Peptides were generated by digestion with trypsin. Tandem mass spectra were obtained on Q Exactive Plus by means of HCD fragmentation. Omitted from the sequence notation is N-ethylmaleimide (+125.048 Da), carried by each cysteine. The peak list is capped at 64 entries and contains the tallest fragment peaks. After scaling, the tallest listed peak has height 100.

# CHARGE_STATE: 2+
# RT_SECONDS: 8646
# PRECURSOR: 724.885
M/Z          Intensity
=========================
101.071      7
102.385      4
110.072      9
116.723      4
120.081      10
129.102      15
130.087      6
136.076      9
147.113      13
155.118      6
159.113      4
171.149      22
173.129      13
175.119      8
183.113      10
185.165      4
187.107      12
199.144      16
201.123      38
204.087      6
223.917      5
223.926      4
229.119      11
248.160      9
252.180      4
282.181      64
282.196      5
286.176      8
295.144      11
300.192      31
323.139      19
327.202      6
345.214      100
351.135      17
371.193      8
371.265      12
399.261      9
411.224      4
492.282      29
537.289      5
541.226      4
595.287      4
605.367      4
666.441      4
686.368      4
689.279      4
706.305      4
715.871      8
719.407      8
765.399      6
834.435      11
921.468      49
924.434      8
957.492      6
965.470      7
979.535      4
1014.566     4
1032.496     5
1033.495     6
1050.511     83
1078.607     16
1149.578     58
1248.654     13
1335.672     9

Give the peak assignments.
147.113 -> y1; 248.160 -> y2; 345.214 -> y3; 492.282 -> y4; 605.367 -> y5; 719.407 -> y6; 834.435 -> y7; 921.468 -> y8; 1050.511 -> y9; 1149.578 -> y10; 1248.654 -> y11; 1335.672 -> y12; 201.123 -> b2; 300.192 -> b3; 399.261 -> b4; 957.492 -> b9; 129.102 -> y1-H2O; 130.087 -> y1-NH3; 327.202 -> y3-H2O; 1032.496 -> y9-H2O; 183.113 -> b2-H2O; 282.181 -> b3-H2O; 173.129 -> a2; 371.265 -> a4; 159.113 -> internal SV-CO; 171.149 -> internal VV-CO; 187.107 -> internal SV; 199.144 -> internal VV; 229.119 -> internal VE; 286.176 -> internal SVV; 120.081 -> Imm-F; 1033.495 -> y9-H2O iso1

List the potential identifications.
LSVVESDNLFPTK
How sure: 99%
Alternatives: none

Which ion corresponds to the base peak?
You are looking at y3 at m/z 345.214, which corresponds to the last 3 residues (PTK), charge 1+.

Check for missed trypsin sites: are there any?
Zero missed sites.